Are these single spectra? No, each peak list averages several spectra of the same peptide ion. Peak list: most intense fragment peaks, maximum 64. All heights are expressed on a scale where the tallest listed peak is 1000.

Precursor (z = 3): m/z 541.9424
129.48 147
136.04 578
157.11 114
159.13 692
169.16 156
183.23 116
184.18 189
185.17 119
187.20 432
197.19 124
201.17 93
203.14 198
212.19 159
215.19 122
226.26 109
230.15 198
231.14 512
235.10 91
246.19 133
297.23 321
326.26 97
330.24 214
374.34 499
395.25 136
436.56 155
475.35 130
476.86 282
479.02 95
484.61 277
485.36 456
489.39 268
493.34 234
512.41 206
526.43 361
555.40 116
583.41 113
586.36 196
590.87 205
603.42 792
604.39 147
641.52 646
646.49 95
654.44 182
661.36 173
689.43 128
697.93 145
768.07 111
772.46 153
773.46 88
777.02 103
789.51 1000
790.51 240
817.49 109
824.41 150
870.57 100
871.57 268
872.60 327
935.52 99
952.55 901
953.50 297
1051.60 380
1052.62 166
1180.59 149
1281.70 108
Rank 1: AGTLTEVYWNDARK 99%
Chemical formula: C72H110N20O23 | Calculated monoisotopic mass: 1622.8053 Da | Share of listed intensity explained: 62%
Ion assignments: 374.34 [y3] | 489.39 [y4] | 603.42 [y5] | 789.51 [y6] | 395.25 [y6^2+] | 952.55 [y7] | 476.86 [y7^2+] | 1051.60 [y8] | 526.43 [y8^2+] | 1180.59 [y9] | 590.87 [y9^2+] | 1281.70 [y10] | 641.52 [y10^2+] | 697.93 [y11^2+] | 777.02 [y13^2+] | 230.15 [b3] | 661.36 [b12^2+] | 586.36 [y5-NH3] | 772.46 [y6-NH3] | 935.52 [y7-NH3] | 768.07 [y13-H2O^2+] | 212.19 [b3-H2O] | 555.40 [b6-H2O] | 654.44 [b7-H2O] | 817.49 [b8-H2O] | 136.04 [immonium Y] | 159.13 [immonium W] | 604.39 [y5 iso1] | 773.46 [y6-NH3 iso1] | 790.51 [y6 iso1] | 953.50 [y7 iso1] | 1052.62 [y8 iso1]

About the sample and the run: Biological source: Zea mays. The method of fragmentation was HCD. The fragment scans are low resolution (about ±0.5 m/z).